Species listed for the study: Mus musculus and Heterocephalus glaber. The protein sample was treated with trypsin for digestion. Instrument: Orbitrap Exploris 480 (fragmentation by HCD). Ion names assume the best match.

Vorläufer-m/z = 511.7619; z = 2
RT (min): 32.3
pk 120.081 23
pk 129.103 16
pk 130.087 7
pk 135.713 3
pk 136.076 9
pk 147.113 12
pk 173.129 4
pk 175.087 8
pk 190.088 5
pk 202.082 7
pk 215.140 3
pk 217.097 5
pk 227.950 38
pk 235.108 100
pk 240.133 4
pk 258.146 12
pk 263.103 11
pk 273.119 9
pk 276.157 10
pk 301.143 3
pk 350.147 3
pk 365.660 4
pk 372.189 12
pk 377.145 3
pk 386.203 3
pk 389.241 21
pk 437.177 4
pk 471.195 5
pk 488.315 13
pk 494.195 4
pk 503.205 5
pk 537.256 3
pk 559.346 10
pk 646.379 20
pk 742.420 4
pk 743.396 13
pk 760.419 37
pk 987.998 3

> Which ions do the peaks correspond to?
120.081 imm F
129.103 y1-18
130.087 y1-17
147.113 y1
202.082 internal NS
235.108 a2
258.146 y2-18
263.103 b2
273.119 internal NSA
276.157 y2
372.189 internal NSAV
377.145 b3
389.241 y3
559.346 y5
646.379 y6
743.396 y7-17
760.419 y7

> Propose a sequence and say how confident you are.
  DFNSAVLEK	very high, 99%

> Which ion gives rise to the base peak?
The peak at m/z 235.108 is a2: the first 2 residues (DF), charge 1+, minus CO.